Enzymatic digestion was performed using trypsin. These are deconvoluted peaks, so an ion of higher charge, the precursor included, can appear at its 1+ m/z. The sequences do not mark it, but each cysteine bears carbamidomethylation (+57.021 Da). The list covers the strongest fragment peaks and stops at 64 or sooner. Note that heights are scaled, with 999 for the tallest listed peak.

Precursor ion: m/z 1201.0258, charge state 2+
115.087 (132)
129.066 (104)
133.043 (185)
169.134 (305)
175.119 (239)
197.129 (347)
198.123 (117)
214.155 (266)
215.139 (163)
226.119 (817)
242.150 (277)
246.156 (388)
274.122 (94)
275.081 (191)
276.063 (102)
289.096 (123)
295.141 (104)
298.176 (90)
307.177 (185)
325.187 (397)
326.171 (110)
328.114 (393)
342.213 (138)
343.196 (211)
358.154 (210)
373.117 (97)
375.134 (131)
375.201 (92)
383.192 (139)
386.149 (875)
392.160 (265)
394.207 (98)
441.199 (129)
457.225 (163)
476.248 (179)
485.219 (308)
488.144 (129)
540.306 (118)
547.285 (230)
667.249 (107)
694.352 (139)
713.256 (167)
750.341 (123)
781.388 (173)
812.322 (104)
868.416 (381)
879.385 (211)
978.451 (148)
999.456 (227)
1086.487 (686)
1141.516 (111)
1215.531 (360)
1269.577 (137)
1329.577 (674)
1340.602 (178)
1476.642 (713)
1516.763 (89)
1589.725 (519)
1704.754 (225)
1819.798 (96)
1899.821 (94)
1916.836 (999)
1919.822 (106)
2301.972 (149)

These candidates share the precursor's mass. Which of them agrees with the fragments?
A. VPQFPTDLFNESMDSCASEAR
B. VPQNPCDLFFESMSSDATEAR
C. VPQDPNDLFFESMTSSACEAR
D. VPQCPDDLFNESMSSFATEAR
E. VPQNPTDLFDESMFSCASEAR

D, i.e. VPQCPDDLFNESMSSFATEAR.

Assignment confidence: 99%
Fragment ions: 175.119 is y1 | 246.156 is y2 | 375.201 is y3 | 476.248 is y4 | 547.285 is y5 | 694.352 is y6 | 781.388 is y7 | 868.416 is y8 | 999.456 is y9 | 1086.487 is y10 | 1215.531 is y11 | 1329.577 is y12 | 1476.642 is y13 | 1589.725 is y14 | 1704.754 is y15 | 1916.836 is y17 | 2301.972 is y20 | 197.129 is b2 | 325.187 is b3 | 485.219 is b4 | 812.322 is b7 | 1899.821 is y17-NH3 | 307.177 is b3-H2O | 169.134 is a2 | 457.225 is a4 | 198.123 is int(PQ-CO) | 226.119 is int(PQ) | 289.096 is int(QC) | 328.114 is int(PDD) | 373.117 is int(CPD) | 386.149 is int(PQC) | 441.199 is int(PDDL) | 488.144 is int(CPDD) | 713.256 is int(PQCPDD) | 133.043 is Imm-C(cam)